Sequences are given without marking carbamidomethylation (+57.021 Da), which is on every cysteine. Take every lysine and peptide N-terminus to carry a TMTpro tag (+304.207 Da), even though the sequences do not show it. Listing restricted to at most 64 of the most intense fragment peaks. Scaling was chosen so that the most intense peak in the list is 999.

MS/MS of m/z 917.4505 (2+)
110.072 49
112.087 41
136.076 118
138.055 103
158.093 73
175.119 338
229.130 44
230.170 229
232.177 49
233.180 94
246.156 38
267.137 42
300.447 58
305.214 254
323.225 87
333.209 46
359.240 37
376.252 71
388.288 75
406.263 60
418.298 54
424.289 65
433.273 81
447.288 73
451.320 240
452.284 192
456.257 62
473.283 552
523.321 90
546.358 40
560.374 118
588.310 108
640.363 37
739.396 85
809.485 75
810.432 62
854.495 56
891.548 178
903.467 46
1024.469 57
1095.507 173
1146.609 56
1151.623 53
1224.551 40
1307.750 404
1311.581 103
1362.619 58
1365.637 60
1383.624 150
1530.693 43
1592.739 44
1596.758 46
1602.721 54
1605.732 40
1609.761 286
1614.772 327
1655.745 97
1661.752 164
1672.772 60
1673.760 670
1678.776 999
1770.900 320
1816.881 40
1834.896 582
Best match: FASEASGYQ(+0.98)DNIAR, probability 95%
Modifications: deamidation on Q9
Chemical formula: C73[13C]7H121N19[15N]2O28
Calculated mass: 1832.8865 Da
Precursor error: -0.1 ppm
Share of listed intensity explained: 28%
Bond coverage: 10 of 13
From protein: Desmin (DES, P17661)
Location: 356-369
Taxon: Homo sapiens
Observed mass: 1832.886 Da
Order taken from the database: S6-Q9
Peak labels:
110.072 49 unassigned
112.087 41 Imm-R-NH3
136.076 118 Imm-Y
138.055 103 unassigned
158.093 73 y1-NH3
175.119 338 y1
229.130 44 y2-NH3
230.170 229 unassigned
232.177 49 unassigned
233.180 94 unassigned
246.156 38 y2
267.137 42 unassigned
300.447 58 unassigned
305.214 254 whole tag
323.225 87 unassigned
333.209 46 unassigned
359.240 37 y3
376.252 71 unassigned
388.288 75 unassigned
406.263 60 unassigned
418.298 54 unassigned
424.289 65 a1
433.273 81 unassigned
447.288 73 unassigned
451.320 240 unassigned
452.284 192 b1
456.257 62 y4-NH3
473.283 552 y4
523.321 90 b2
546.358 40 unassigned
560.374 118 unassigned
588.310 108 y5
640.363 37 unassigned
739.396 85 b4
809.485 75 unassigned
810.432 62 b5
854.495 56 unassigned
891.548 178 unassigned
903.467 46 unassigned
1024.469 57 y9
1095.507 173 y10
1146.609 56 unassigned
1151.623 53 unassigned
1224.551 40 y11
1307.750 404 unassigned
1311.581 103 y12
1362.619 58 unassigned
1365.637 60 unassigned
1383.624 150 unassigned
1530.693 43 unassigned
1592.739 44 unassigned
1596.758 46 unassigned
1602.721 54 unassigned
1605.732 40 unassigned
1609.761 286 unassigned
1614.772 327 unassigned
1655.745 97 unassigned
1661.752 164 unassigned
1672.772 60 unassigned
1673.760 670 unassigned
1678.776 999 unassigned
1770.900 320 unassigned
1816.881 40 unassigned
1834.896 582 unassigned

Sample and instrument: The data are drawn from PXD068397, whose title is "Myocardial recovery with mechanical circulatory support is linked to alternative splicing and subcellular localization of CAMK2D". Species sampled: Homo sapiens. The digest was prepared with trypsin. Measured on Q Exactive HF-X. Note that fragments of known charge are reported as if singly charged.